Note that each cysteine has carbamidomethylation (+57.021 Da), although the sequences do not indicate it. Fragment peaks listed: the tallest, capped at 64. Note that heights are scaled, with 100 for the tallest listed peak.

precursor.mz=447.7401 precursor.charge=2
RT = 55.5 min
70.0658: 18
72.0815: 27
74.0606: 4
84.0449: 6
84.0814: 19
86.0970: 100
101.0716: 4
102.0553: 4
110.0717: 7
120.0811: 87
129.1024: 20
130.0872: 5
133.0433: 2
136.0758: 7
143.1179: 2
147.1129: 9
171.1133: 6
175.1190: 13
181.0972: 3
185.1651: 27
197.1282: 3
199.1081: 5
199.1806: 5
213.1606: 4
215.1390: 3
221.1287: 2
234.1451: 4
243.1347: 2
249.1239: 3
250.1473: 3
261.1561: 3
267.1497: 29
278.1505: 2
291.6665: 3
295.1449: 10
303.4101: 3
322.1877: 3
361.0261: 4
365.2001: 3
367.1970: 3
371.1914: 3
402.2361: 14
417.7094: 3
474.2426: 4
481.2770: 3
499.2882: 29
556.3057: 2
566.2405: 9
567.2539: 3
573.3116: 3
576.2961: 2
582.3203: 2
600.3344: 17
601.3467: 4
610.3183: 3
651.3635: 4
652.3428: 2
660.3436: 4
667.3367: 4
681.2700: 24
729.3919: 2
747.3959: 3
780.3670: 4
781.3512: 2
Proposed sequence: FFTPPASK
How sure: near certain, 99%
Chemical formula: C44H63N9O11; Error: +1.1 ppm; Explained intensity: 46%; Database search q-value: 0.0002; Neutral mass: 893.466 Da; Order taken from the database: P5-A6
Assignments:
* 70.0658 = immonium P
* 74.0606 = immonium T
* 84.0814 = immonium K-17
* 120.0811 = immonium F
* 129.1024 = y1-18
* 130.0872 = y1-17
* 147.1129 = y1
* 234.1451 = y2
* 250.1473 = y5^2
* 267.1497 = a2
* 291.6665 = y6-18^2
* 295.1449 = b2
* 365.2001 = y7-18^2
* 367.1970 = TPPA internal
* 402.2361 = y4
* 481.2770 = y5-18
* 499.2882 = y5
* 582.3203 = y6-18
* 600.3344 = y6
* 729.3919 = y7-18

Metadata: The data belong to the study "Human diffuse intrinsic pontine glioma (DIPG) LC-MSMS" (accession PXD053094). The sample was obtained from Homo sapiens. Experimental condition: material: anti-Flag immunoprecipitate from whole-cell lysate; extract: Flag affinity pull-down, SDS-PAGE gel bands. Protein cleavage by trypsin. Data were collected with HCD fragmentation on Q Exactive HF.